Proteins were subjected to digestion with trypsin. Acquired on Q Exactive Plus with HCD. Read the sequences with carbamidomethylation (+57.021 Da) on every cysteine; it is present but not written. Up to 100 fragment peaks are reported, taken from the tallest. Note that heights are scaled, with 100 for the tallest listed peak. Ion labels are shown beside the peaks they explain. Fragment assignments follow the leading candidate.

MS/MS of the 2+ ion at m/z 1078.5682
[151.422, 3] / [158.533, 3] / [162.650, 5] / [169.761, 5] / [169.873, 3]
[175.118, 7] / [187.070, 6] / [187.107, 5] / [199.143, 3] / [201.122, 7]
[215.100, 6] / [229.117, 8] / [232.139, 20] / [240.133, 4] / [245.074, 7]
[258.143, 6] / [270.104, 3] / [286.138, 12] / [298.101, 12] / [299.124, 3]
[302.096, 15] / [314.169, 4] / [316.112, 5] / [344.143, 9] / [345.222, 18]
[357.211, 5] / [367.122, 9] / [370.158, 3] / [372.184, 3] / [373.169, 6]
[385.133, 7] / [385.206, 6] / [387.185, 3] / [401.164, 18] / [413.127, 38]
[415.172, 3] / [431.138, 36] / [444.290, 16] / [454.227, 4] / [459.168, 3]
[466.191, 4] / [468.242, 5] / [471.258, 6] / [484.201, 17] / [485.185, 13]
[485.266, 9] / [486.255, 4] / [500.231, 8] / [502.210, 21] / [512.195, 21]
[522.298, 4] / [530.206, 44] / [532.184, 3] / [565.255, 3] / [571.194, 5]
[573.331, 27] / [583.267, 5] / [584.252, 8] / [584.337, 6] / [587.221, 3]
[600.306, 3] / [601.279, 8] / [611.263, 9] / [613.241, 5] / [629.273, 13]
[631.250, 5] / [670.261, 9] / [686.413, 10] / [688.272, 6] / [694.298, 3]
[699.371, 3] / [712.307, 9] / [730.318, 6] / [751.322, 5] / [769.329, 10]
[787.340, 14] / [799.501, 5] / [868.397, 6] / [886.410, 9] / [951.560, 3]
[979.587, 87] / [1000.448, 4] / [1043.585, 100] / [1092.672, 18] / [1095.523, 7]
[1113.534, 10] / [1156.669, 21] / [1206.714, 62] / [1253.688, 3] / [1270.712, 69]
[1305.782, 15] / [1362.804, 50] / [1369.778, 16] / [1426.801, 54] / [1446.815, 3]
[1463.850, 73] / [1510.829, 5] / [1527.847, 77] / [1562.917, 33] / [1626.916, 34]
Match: not identified
Observed mass: 2155.122 Da